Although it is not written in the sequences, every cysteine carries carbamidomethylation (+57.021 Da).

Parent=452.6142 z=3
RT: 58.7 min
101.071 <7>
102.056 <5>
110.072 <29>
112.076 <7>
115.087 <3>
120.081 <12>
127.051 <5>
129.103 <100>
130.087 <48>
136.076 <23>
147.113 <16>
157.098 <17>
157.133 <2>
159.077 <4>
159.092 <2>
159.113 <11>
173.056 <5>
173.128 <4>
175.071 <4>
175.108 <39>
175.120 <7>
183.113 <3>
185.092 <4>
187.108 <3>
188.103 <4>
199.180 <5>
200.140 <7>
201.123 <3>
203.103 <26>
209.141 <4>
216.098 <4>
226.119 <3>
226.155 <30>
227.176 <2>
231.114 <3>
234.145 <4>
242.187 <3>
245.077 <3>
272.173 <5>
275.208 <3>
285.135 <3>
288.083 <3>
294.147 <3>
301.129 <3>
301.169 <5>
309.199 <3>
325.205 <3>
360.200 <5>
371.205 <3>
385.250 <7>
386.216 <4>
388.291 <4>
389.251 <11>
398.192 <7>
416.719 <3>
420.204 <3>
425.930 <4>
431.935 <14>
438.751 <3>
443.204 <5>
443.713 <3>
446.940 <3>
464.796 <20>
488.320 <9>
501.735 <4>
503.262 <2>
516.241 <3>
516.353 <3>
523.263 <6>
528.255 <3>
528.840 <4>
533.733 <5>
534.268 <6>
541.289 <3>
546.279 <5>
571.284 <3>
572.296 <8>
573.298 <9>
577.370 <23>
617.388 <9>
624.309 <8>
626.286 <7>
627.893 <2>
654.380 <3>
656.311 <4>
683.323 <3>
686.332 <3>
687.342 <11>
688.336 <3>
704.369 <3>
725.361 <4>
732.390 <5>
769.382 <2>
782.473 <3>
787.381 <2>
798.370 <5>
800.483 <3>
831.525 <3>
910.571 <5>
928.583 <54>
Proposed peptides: {"TTPKPTLTQLKK": 0.99}
PTMs: none
Precursor mass error: +1.7 ppm
Bonds covered: 10 of 11
Taxon: Saccharomyces cerevisiae
Precursor neutral mass: 1354.821 Da
Order taken from the database: T6-L7
Identified fragments: y1-H2O+ = 129.10 | y8+ = 928.58 | y1-NH3+ = 130.09 | a2+ = 175.11 | b2+ = 203.10 | y10++ = 577.37 | y8++ = 464.80 | y1+ = 147.11 | immonium Q = 101.07 | y10+++ = 385.25 | y8-H2O+ = 910.57 | b2-H2O+ = 185.09 | y9++ = 528.84 | y3+ = 388.29 | y4+ = 516.35 | y5++ = 309.20 | y2+ = 275.21 | prec-NH3+++ = 446.94 | y7+ = 831.53 | PTLTQL internal = 654.38 | y11++ = 627.89

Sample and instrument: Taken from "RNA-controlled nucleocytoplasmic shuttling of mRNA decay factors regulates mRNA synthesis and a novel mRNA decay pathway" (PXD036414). The sample derives from Saccharomyces cerevisiae. Conditions of this sample: treatment: anti-FLAG pull-down (bait Xrn1-FLAG); extract: SDS-PAGE in-gel tryptic digest. Enzyme used for proteolysis: trypsin. Instrument = Q Exactive; fragmentation = HCD.